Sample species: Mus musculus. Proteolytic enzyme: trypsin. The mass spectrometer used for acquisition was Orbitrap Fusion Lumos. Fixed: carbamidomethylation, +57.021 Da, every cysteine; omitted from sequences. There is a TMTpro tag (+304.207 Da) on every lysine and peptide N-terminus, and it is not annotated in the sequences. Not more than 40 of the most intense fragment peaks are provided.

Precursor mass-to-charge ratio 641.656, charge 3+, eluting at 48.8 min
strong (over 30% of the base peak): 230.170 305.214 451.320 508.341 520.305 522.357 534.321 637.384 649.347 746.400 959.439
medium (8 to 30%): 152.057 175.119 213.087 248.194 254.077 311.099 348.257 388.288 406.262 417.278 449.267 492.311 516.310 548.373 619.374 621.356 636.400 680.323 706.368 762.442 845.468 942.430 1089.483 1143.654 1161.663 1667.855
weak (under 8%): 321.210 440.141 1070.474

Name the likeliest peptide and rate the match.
{"TQPDVM(+15.99)S(+79.97)QNAK": "99%"}

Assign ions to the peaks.
whole tag 305.214
b1+ 406.262
y1+ 451.320
b2-H2O+ 516.310
y2+ 522.357
b2+ 534.321
y3-NH3+ 619.374
y3+ 636.400
b4+ 746.400
b5+ 845.468

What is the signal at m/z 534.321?
What appears at m/z 534.321 is b2+, namely the first 2 residues (TQ), charge 1+.

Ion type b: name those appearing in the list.
b1, b2, b4 and b5.

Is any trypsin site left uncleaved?
No site was missed.